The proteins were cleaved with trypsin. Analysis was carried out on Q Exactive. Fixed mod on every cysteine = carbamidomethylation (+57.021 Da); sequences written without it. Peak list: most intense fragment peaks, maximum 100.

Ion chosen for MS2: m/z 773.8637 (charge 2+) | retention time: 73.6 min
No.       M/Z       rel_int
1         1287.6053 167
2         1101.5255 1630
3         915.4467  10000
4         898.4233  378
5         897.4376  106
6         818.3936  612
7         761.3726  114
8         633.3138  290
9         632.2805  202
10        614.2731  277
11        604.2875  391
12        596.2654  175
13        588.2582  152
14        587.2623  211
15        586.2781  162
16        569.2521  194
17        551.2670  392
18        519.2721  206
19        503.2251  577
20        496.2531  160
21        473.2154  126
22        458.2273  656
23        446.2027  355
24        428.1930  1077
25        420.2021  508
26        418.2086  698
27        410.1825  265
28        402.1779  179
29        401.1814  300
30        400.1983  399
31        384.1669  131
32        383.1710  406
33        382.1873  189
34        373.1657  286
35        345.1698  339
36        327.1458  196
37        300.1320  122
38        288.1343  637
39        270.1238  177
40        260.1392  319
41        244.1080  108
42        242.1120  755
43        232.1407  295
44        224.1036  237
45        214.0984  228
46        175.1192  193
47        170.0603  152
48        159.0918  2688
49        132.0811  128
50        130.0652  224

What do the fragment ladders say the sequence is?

For the precursor at m/z 773.8637 in charge state 2+, the neutral mass is 1545.713 Da.

y ladder from the C-terminus, baseline water + proton = 19.018:
y1 175.1192: +156.1014 = R
y2 232.1407: +57.0215 = G
y4 420.2021: +188.0614 = perhaps G + M, or S + T (order unknown)
y5 519.2721: +99.0700 = V
y6 633.3138: +114.0417 = N
y7 761.3726: +128.0588 = Q
y8 818.3936: +57.0210 = G
y9 915.4467: +97.0531 = P
y10 1101.5255: +186.0788 = W
y11 1287.6053: +186.0798 = W
Intact peptide (MH+) less the final y ion: 259.11 = perhaps C(+57.02) + V, or M + Q (order unknown)

For the b series, read from the N-terminus and start from a proton (1.007):
b? 446.2027: +445.1954 = an open gap
b? 632.2805: +186.0778 = W

What the steps support is [259.11]WWPGQNV[188.0614]GR; they leave the rest open.

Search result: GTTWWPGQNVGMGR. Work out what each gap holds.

GTT accounts for the 259.11 gap (calc. 259.117).
GM accounts for the 188.0614 gap (calc. 188.062).
Whole peptide: calculated 1545.715 Da, measured 1545.713.

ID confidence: 0.99
Peaks accounted for: 159.0918 is imm(W) | 175.1192 is y_1 | 232.1407 is y_2 | 242.1120 is b_3-H2O | 260.1392 is int(TW-CO) | 270.1238 is int(TW-H2O) | 288.1343 is int(TW) | 300.1320 is int(GQN) | 345.1698 is y_3-H2O | 373.1657 is int(WW) | 402.1779 is int(NVGM) | 418.2086 is a_4 | 420.2021 is y_4 | 428.1930 is b_4-H2O | 446.2027 is b_4 | 458.2273 is y_9++ | 496.2531 is int(PGQNV) | 519.2721 is y_5 | 551.2670 is y_10++ | 604.2875 is a_5 | 614.2731 is b_5-H2O | 632.2805 is b_5 | 633.3138 is y_6 | 761.3726 is y_7 | 818.3936 is y_8 | 898.4233 is y_9-NH3 | 915.4467 is y_9 | 1101.5255 is y_10 | 1287.6053 is y_11